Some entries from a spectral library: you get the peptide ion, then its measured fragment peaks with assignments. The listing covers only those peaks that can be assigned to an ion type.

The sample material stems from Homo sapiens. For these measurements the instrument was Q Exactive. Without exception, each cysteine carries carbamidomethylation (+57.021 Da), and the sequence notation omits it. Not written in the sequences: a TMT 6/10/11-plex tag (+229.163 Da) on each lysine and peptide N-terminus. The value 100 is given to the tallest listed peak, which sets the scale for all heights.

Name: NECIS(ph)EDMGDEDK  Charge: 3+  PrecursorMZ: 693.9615
* m_z:102.055; RelativeIntensity:16; label:imm(E)
* m_z:104.053; RelativeIntensity:28; label:imm(M)
* m_z:133.043; RelativeIntensity:6; label:imm(C(cam))
* m_z:230.170; RelativeIntensity:73; label:cleaved tag
* m_z:304.096; RelativeIntensity:3; label:DMG internal
* m_z:344.212; RelativeIntensity:10; label:b1
* m_z:376.275; RelativeIntensity:100; label:y1
* m_z:445.260; RelativeIntensity:4; label:a2
* m_z:473.257; RelativeIntensity:20; label:b2
* m_z:491.303; RelativeIntensity:33; label:y2
* m_z:602.333; RelativeIntensity:10; label:y3-H2O
* m_z:605.291; RelativeIntensity:7; label:a3
* m_z:620.345; RelativeIntensity:27; label:y3
* m_z:633.286; RelativeIntensity:32; label:b3
* m_z:718.373; RelativeIntensity:3; label:a4
* m_z:735.371; RelativeIntensity:10; label:y4
* m_z:746.370; RelativeIntensity:12; label:b4
* m_z:792.394; RelativeIntensity:22; label:y5
* m_z:923.439; RelativeIntensity:2; label:y6
* m_z:944.431; RelativeIntensity:2; label:b6-H3PO4
* m_z:1059.457; RelativeIntensity:13; label:b7-H3PO4
Conf.: 99%

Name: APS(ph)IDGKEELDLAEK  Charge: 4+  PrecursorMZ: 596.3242
* m_z:102.055; RelativeIntensity:23; label:imm(E)
* m_z:157.133; RelativeIntensity:9; label:LA-CO internal
* m_z:173.092; RelativeIntensity:8; label:AE-CO internal
* m_z:185.129; RelativeIntensity:6; label:LA internal
* m_z:201.087; RelativeIntensity:8; label:AE internal
* m_z:201.123; RelativeIntensity:16; label:ID-CO internal
* m_z:215.140; RelativeIntensity:1; label:EL-CO internal
* m_z:225.123; RelativeIntensity:5; label:EL-H2O internal
* m_z:229.118; RelativeIntensity:13; label:ID internal
* m_z:230.170; RelativeIntensity:62; label:cleaved tag
* m_z:231.097; RelativeIntensity:1; label:EE-CO internal
* m_z:241.082; RelativeIntensity:8; label:EE-H2O internal
* m_z:243.134; RelativeIntensity:1; label:EL internal
* m_z:244.158; RelativeIntensity:5; label:y2-H2O²⁺
* m_z:259.093; RelativeIntensity:7; label:EE internal
* m_z:273.212; RelativeIntensity:13; label:a1
* m_z:300.155; RelativeIntensity:1; label:DLA internal
* m_z:301.207; RelativeIntensity:44; label:b1
* m_z:340.151; RelativeIntensity:4; label:ELD-H2O internal
* m_z:358.161; RelativeIntensity:1; label:ELD internal
* m_z:359.249; RelativeIntensity:2; label:y1-NH3
* m_z:376.276; RelativeIntensity:100; label:y1
* m_z:398.260; RelativeIntensity:2; label:b2
* m_z:415.287; RelativeIntensity:11; label:GK internal
* m_z:467.281; RelativeIntensity:10; label:b3-H3PO4
* m_z:487.307; RelativeIntensity:16; label:y2-H2O
* m_z:505.318; RelativeIntensity:85; label:y2
* m_z:530.313; RelativeIntensity:4; label:DGK internal
* m_z:544.329; RelativeIntensity:5; label:GKE internal
* m_z:555.340; RelativeIntensity:11; label:b7-H3PO4²⁺
* m_z:558.346; RelativeIntensity:3; label:y3-H2O
* m_z:576.356; RelativeIntensity:58; label:y3
* m_z:580.366; RelativeIntensity:11; label:b4-H3PO4
* m_z:619.860; RelativeIntensity:6; label:b8-H3PO4²⁺
* m_z:673.372; RelativeIntensity:4; label:GKEE internal
* m_z:684.382; RelativeIntensity:6; label:b9-H3PO4²⁺
* m_z:689.440; RelativeIntensity:6; label:y4
* m_z:695.393; RelativeIntensity:10; label:b5-H3PO4
* m_z:793.369; RelativeIntensity:2; label:b5
* m_z:798.439; RelativeIntensity:13; label:b11-H3PO4²⁺
* m_z:804.465; RelativeIntensity:4; label:y5
* m_z:847.427; RelativeIntensity:1; label:b11²⁺
Conf.: 99%